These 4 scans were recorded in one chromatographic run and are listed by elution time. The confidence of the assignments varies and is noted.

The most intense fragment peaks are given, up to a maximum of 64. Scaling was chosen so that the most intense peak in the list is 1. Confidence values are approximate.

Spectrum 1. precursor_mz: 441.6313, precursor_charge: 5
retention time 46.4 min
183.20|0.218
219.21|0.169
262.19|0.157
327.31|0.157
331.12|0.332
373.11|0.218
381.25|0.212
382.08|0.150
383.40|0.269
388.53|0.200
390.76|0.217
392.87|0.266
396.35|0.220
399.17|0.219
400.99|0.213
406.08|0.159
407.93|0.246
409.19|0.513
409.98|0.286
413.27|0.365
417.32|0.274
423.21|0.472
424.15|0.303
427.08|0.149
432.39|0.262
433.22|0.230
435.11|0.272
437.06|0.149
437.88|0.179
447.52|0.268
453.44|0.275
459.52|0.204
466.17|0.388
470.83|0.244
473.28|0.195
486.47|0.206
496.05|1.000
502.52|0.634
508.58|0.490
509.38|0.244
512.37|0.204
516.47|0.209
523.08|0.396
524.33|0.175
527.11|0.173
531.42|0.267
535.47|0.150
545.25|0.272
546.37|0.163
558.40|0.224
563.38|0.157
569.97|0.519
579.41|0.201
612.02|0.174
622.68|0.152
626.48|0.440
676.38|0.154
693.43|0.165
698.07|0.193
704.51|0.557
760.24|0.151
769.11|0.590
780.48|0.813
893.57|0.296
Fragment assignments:
* 466.17 = y3
* 579.41 = y4
* 693.43 = y5
* 780.48 = y6
* 893.57 = y7
* 447.52 = y7++
* 496.05 = y8++
* 531.42 = y9++
* 512.37 = b5
* 523.08 = b9++
* 676.38 = y5-NH3
* 219.21 = a2
Leading candidate: VFGAHKDC[Carbamidomethyl]EVAPLSNIYKR
P(correct): 98%
Theoretical neutral mass: 2203.1208 Da
Share of listed intensity explained: 24%

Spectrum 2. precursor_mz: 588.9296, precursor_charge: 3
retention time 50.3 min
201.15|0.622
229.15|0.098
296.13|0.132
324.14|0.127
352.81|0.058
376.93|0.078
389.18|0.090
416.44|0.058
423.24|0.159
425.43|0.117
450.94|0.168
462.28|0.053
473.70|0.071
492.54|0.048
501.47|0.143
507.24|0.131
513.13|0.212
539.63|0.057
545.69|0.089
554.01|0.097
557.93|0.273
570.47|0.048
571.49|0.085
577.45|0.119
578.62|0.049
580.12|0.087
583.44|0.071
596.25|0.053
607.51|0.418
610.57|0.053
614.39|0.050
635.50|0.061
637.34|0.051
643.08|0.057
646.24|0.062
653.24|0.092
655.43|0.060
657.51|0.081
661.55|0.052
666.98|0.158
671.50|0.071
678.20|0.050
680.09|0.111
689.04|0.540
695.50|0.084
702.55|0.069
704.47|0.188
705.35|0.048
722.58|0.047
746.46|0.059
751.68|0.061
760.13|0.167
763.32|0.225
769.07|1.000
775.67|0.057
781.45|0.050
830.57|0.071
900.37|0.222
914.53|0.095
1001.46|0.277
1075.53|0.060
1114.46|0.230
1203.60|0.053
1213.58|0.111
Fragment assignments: no assignments
Leading candidate: no reliable match

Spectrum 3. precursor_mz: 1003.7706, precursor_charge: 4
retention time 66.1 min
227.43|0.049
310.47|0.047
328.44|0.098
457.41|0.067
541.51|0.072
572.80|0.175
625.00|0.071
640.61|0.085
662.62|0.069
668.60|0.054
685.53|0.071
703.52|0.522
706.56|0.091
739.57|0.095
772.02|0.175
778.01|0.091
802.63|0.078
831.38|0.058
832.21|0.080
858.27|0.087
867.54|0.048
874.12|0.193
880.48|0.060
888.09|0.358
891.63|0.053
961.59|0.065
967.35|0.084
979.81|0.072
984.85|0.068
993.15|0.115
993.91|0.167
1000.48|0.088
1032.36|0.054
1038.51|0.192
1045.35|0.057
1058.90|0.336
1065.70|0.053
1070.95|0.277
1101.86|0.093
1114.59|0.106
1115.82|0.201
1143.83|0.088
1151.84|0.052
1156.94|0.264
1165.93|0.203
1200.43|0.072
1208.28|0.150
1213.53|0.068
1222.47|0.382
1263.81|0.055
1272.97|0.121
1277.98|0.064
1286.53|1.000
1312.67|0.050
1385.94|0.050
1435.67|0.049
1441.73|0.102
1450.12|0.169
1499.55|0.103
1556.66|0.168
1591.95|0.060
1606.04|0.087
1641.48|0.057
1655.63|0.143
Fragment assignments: no assignments
Leading candidate: none found

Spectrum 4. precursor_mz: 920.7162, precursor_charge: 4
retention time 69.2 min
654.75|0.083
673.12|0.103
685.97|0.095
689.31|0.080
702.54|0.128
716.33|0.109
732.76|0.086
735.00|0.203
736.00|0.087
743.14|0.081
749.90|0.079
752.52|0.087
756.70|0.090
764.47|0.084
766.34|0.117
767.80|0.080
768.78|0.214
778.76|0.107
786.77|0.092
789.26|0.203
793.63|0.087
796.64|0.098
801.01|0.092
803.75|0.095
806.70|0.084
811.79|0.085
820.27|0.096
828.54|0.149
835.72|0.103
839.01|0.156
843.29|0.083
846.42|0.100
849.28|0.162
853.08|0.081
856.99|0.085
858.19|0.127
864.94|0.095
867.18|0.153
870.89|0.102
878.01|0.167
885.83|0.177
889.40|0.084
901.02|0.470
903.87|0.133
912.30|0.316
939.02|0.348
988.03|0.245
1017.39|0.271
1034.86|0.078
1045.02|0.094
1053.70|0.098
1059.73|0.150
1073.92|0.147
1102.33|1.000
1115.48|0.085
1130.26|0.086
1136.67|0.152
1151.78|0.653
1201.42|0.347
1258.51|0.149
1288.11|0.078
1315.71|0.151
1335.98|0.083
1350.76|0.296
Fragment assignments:
* 1130.26 = y22++
* 1315.71 = y26++
Leading candidate: SAGKM[Oxidation]GSISGSAGDAKVTSTGC[Carbamidomethyl]PSKPAGSTSQIKPTVR
P(correct): 40%
Other contenders: something else (60%)

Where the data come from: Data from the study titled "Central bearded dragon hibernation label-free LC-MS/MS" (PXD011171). This sample is of Pogona vitticeps origin. Proteins were digested with trypsin. Instrument = Orbitrap Fusion Lumos. Fragment m/z values are accurate only to about 0.5.